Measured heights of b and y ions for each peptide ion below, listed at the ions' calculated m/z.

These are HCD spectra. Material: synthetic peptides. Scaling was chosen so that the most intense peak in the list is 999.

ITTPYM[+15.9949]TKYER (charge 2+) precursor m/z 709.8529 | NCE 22
552.263 999 y8^2
602.787 749 y9^2
653.311 250 y10^2
1103.519 375 y8

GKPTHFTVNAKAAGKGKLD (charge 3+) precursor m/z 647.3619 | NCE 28
134.045 154 y1
186.124 442 b2
247.129 77 y2
380.222 38 y8^2
432.245 77 y4
479.788 38 y10^2
527.277 58 b10^2
591.325 154 b11^2
617.362 115 y6
626.844 96 b12^2
636.867 96 y13^2
662.362 96 b13^2
688.399 173 y7
710.401 211 y14^2
754.920 134 b15^2
759.436 327 y8
778.931 307 y15^2
829.455 96 y16^2
877.981 999 y17^2
1053.548 77 b10
1272.727 38 y13

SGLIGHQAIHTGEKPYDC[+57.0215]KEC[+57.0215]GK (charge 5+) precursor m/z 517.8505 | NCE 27
145.061 395 b2
147.113 46 y1
204.134 46 y2
258.145 488 b3
364.165 93 y3
371.229 93 b4
386.164 46 y9^3
391.170 999 y6^2
493.208 116 y4
524.566 93 y13^3
570.252 325 y14^3
586.812 46 b12^2
602.304 465 b17^3
621.302 441 y5
631.626 163 y16^3
642.789 70 y10^2
651.333 70 b13^2
674.312 256 y17^3
719.998 163 y18^3
735.821 186 y12^2
739.005 883 y19^3
764.405 93 b8
776.700 209 y20^3
781.333 93 y6
786.345 325 y13^2
854.875 93 y14^2
877.489 46 b9
1010.964 46 y17^2
1156.476 70 y9

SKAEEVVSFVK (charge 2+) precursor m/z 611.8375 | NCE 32
147.113 250 y1
216.134 639 b2
246.181 150 y2
287.171 190 b3
393.250 110 y3
415.716 10 b8^2
416.214 90 b4
480.282 290 y4
545.257 60 b5
568.322 170 y10^2
579.350 200 y5
644.325 80 b6
678.419 170 y6
743.393 60 b7
807.461 230 y7
830.425 60 b8
936.504 380 y8
977.494 90 b9
1007.541 999 y9
1076.562 40 b10

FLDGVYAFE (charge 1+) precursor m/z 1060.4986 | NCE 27
148.060 50 y1
261.160 220 b2
295.129 999 y2
366.166 140 y3
376.187 420 b3
433.208 480 b4
529.229 679 y4
532.277 789 b5
628.298 50 y5
685.319 60 y6
695.340 450 b6
766.377 649 b7
800.346 210 y7
913.445 230 b8

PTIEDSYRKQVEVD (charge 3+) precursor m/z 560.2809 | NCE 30
134.045 182 y1
199.108 327 b2
233.113 236 y2
312.192 36 b3
362.156 18 y3
441.234 54 b4
545.780 36 b9^2
556.261 91 b5
562.291 182 y9^2
609.809 164 b10^2
619.804 91 y10^2
659.344 182 b11^2
684.326 254 y11^2
723.865 400 b12^2
740.868 690 y12^2
773.399 54 b13^2
791.391 999 y13^2
1367.644 36 y11

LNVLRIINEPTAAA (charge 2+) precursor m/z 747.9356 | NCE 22
161.092 130 y2
228.134 150 b2
232.129 140 y3
327.203 60 b3
430.230 669 y5
533.324 90 b9^2
559.272 130 y6
581.851 80 b10^2
596.388 80 b5
632.375 360 b11^2
667.893 819 b12^2
673.315 140 y7
703.412 999 b13^2
709.472 100 b6
822.556 360 b7
936.599 260 b8
1065.641 889 b9
1263.742 110 b11

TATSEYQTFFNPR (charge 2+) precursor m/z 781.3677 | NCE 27
173.092 310 b2
175.119 40 y1
272.172 440 y2
274.140 160 b3
361.172 30 b4
386.215 300 y3
490.214 110 b5
533.283 310 y4
536.764 20 y8^2
653.278 60 b6
680.352 380 y5
695.325 50 y11^2
730.844 20 y12^2
781.399 999 y6
882.384 30 b8
909.458 619 y7
1029.452 20 b9
1072.521 789 y8
1176.521 20 b10
1201.564 260 y9
1288.596 360 y10
1389.643 170 y11